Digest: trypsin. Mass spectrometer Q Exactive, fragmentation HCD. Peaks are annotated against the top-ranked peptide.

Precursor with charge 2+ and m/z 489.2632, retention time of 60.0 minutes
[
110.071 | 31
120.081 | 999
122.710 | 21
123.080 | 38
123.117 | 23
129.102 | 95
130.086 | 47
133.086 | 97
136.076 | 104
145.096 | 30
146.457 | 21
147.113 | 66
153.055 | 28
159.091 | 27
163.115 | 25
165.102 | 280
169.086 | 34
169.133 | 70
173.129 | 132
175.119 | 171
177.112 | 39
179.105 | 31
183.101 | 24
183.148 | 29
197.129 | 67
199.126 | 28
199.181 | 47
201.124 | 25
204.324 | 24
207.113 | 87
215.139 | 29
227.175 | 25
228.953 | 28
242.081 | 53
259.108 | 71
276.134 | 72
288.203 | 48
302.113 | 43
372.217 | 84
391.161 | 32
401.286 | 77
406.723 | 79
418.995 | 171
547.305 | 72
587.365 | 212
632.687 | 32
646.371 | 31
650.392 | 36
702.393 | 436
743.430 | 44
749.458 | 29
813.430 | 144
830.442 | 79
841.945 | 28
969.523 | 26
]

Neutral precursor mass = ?
The expression (m/z − 1.00728) × 2 evaluates to 976.512 Da.

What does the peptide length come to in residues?
Residue count: 7.

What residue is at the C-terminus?
R = arginine.

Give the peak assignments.
175.119: y1 +R, 288.203: y2 +L, 401.286: y3 +L, 587.365: y4 +W, 702.393: y5 +D, 276.134: b2 +FQ, 391.161: b3 +D, 813.430: y6-NH3, 406.723: y6-H2O^2+, 259.108: b2-NH3, 199.181: int. LL-CO, 227.175: int. LL, 302.113: int. DW, 120.081: imm F, 159.091: imm W

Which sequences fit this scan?
FQDWLLR (0.99)

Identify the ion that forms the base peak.
Ion imm F is the peak at m/z 120.081: the immonium ion of phenylalanine.

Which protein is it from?
Small integral membrane protein 40, pseudogene (Smim40-ps, A0A2I3BR68), residues 65 to 71 (other genes whose proteins hold it: 1).

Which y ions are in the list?
y1, y2, y3, y4 and y5.

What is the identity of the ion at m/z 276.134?
Peak m/z 276.134 -> b2: the first 2 residues (FQ), charge 1+.